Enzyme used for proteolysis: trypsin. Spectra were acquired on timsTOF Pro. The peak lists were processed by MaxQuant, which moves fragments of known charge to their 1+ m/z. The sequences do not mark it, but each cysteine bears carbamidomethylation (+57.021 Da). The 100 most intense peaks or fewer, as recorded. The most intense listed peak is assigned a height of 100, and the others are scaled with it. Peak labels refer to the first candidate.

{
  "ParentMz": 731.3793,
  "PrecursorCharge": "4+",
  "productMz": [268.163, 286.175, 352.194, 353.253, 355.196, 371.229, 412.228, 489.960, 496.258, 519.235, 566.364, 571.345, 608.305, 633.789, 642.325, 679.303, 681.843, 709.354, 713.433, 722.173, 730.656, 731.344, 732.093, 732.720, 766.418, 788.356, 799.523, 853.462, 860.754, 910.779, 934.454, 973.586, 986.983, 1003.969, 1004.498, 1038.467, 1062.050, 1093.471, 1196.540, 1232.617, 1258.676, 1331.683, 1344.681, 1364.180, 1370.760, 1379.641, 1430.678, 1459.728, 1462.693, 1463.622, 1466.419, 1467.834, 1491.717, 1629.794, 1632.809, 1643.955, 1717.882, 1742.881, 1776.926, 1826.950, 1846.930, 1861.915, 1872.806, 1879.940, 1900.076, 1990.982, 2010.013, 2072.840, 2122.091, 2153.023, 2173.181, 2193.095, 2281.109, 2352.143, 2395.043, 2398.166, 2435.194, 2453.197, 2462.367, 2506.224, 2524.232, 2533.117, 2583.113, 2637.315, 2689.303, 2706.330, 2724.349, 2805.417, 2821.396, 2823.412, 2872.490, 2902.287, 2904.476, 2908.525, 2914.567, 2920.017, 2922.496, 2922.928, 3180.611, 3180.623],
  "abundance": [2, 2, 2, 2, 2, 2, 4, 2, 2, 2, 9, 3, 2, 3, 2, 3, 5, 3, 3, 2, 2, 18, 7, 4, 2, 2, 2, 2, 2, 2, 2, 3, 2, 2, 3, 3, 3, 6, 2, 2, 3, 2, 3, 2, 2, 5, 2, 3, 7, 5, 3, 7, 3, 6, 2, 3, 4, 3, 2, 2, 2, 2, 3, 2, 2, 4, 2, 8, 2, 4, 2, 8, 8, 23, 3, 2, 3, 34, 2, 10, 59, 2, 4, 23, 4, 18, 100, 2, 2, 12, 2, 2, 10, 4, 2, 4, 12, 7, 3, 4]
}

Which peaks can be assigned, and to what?
412.228 y3
519.235 y8++
633.789 y11++
1379.641 y12
1629.794 y14
1742.881 y15
1879.940 y16
1004.498 y17++
2281.109 y19
2352.143 y20
2453.197 y21
2524.232 y22
2637.315 y23
2724.349 y24
681.843 y24++++
2823.412 y25
286.175 b3
571.345 b6
1861.915 y16-H2O
1990.982 y17-NH3
2435.194 y21-H2O
2506.224 y22-H2O
2706.330 y24-H2O
2805.417 y25-H2O
268.163 b3-H2O
2922.496 p
371.229 int VSLA

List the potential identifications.
VVSLATACIQHLHLIAGTHTEEEHQK
ID confidence: near certain, 99%